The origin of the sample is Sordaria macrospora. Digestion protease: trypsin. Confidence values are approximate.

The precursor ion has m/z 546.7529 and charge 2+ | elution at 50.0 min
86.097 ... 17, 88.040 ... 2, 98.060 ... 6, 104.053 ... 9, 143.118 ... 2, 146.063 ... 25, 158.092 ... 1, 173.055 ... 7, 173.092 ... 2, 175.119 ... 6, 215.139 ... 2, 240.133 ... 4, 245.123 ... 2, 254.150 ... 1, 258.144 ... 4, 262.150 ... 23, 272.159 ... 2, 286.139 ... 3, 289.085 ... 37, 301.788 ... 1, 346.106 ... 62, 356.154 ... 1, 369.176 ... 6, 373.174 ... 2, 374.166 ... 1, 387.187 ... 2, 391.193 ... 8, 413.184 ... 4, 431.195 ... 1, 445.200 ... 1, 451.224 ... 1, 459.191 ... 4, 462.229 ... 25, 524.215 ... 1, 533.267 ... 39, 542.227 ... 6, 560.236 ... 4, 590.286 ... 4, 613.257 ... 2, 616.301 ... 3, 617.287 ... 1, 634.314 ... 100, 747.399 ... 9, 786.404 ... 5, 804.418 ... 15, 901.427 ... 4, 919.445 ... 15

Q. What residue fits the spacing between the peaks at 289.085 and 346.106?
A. The spacing comes out at 57.021. That corresponds to glycine (G), residue mass 57.021.

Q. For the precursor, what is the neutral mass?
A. 1091.491 Da. Working: subtract the proton mass 1.00728 from the m/z, then multiply by 2.

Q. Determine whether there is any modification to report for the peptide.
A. Yes. Mods: acetylation on the N-terminus.

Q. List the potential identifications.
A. [Acetyl]-MDGLTAAESR
Reliability: firm

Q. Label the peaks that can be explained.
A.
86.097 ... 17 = L/I immonium, 88.040 ... 2 = D immonium, 98.060 ... 6 = unknown, 104.053 ... 9 = M immonium, 143.118 ... 2 = unknown, 146.063 ... 25 = a1, 158.092 ... 1 = y1-NH3, 173.055 ... 7 = int DG, 173.092 ... 2 = int TA, 175.119 ... 6 = y1, 215.139 ... 2 = int LT, 240.133 ... 4 = unknown, 245.123 ... 2 = y2-NH3, 254.150 ... 1 = int GLT-H2O, 258.144 ... 4 = unknown, 262.150 ... 23 = y2, 272.159 ... 2 = int GLT, 286.139 ... 3 = int DGL, 289.085 ... 37 = b2, 301.788 ... 1 = unknown, 346.106 ... 62 = b3, 356.154 ... 1 = unknown, 369.176 ... 6 = unknown, 373.174 ... 2 = int TAAE, 374.166 ... 1 = y3-NH3, 387.187 ... 2 = int DGLT, 391.193 ... 8 = y3, 413.184 ... 4 = unknown, 431.195 ... 1 = a4, 445.200 ... 1 = y4-NH3, 451.224 ... 1 = y9-H2O^2, 459.191 ... 4 = b4, 462.229 ... 25 = y4, 524.215 ... 1 = unknown, 533.267 ... 39 = y5, 542.227 ... 6 = b5-H2O, 560.236 ... 4 = b5, 590.286 ... 4 = unknown, 613.257 ... 2 = unknown, 616.301 ... 3 = y6-H2O, 617.287 ... 1 = y6-NH3, 634.314 ... 100 = y6, 747.399 ... 9 = y7, 786.404 ... 5 = y8-H2O, 804.418 ... 15 = y8, 901.427 ... 4 = unknown, 919.445 ... 15 = y9